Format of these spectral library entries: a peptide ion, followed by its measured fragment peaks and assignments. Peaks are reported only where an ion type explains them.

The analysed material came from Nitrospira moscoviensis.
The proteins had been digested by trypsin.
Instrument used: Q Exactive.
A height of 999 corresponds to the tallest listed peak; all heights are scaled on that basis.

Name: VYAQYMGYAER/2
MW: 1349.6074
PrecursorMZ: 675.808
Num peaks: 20
101.071 153 immonium Q
104.053 83 immonium M
136.075 999 immonium Y
158.092 68 y1-NH3
175.118 420 y1
200.103 299 int AQ
207.112 93 int YA-CO
235.106 72 int YA
235.143 808 a2
245.128 93 b2-H2O
263.138 433 b2
334.175 107 b3
363.165 95 int YAQ
375.196 96 y3
595.280 309 y5
726.318 358 y6
889.385 502 y7
1000.418 102 y8-NH3
1017.434 207 y8
1088.484 378 y9
How sure: 99%

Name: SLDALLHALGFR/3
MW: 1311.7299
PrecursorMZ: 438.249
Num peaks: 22
110.071 179 immonium H
112.088 24 immonium R-NH3
120.080 50 immonium F
158.092 24 y1-NH3
159.076 82 int DA-CO
173.128 999 a2
175.118 63 y1
187.071 125 int DA
201.123 91 b2
209.102 75 int HA
251.149 34 int LH
300.155 145 int LDA
322.185 27 y2
350.696 242 y6²⁺
364.232 30 int LLH
379.206 76 y3
407.240 36 y7²⁺
492.289 104 y4
556.807 32 y10²⁺
563.327 230 y5
700.387 301 y6
813.468 104 y7
How sure: 99%

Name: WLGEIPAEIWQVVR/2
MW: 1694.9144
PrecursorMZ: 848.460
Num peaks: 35
141.101 54 int PA-CO
143.117 44 int LG-CO
159.077 35 int GE-CO
159.091 221 immonium W
169.096 62 int PA
171.111 65 int LG
171.148 74 int VV-CO
175.118 174 y1
183.148 102 int IP-CO
187.070 58 int GE
199.143 35 int VV
211.142 57 int IP
215.138 30 int EI-CO
243.132 27 int EI
272.175 429 a2
298.139 55 int PAE
300.165 140 b2
357.189 101 b3
373.254 31 y3
411.223 72 int EIPA
458.238 61 a4
468.225 26 b4-H2O
486.233 117 b4
501.318 34 y4
599.317 26 b5
670.373 23 y11²⁺
687.394 60 y5
725.361 28 int PAEIWQ
800.477 84 y6
929.517 40 y7
1000.550 57 y8
1097.604 999 y9
1210.687 126 y10
1339.739 24 y11
1396.755 243 y12
How sure: 99%